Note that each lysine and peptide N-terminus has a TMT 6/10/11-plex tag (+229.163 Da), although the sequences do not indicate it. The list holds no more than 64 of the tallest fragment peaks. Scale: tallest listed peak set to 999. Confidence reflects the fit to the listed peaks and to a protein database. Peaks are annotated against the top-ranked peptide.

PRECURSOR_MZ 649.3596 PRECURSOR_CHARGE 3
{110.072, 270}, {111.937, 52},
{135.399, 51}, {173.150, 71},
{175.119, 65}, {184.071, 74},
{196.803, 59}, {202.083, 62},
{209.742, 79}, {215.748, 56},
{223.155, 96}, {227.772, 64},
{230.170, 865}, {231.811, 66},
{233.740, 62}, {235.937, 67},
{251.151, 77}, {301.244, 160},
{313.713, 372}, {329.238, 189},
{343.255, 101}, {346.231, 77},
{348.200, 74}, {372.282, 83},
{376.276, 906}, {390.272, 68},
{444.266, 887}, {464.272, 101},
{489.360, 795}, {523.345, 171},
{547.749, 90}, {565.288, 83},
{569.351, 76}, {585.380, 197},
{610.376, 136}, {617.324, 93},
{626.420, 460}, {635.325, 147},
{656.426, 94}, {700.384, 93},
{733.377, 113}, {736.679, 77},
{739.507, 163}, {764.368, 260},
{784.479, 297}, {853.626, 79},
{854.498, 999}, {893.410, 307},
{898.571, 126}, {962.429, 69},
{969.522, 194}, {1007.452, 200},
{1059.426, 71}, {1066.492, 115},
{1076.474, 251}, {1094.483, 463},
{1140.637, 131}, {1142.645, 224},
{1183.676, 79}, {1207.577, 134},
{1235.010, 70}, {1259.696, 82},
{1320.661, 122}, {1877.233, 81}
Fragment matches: 110.072 = imm H | 184.071 = int. NS-H2O | 202.083 = int. NS | 223.155 = int. LH-CO | 230.170 = whole tag | 251.151 = int. LH | 313.713 = y3++ | 376.276 = y1 | 489.360 = y2 | 626.420 = y3 | 635.325 = b3 | 739.507 = y4 | 764.368 = b4 | 893.410 = b5 | 1007.452 = b6 | 1066.492 = a7 | 1076.474 = b7-H2O | 1094.483 = b7 | 1207.577 = b8 | 1320.661 = b9
Top candidate: FEEEENSLLHLK - very strong, 99%
Modifications: only the fixed ones
Matched intensity: 50%
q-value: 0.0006
Protein's organism: Canis lupus
Order not shown by the fragments: F1-E3

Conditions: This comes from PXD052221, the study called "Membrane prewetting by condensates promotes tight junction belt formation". The sample was obtained from Canis lupus familiaris. Recorded for this sample: strain: MDCK-II. Proteolytic enzyme: trypsin. Analysis was carried out on Orbitrap Fusion Lumos.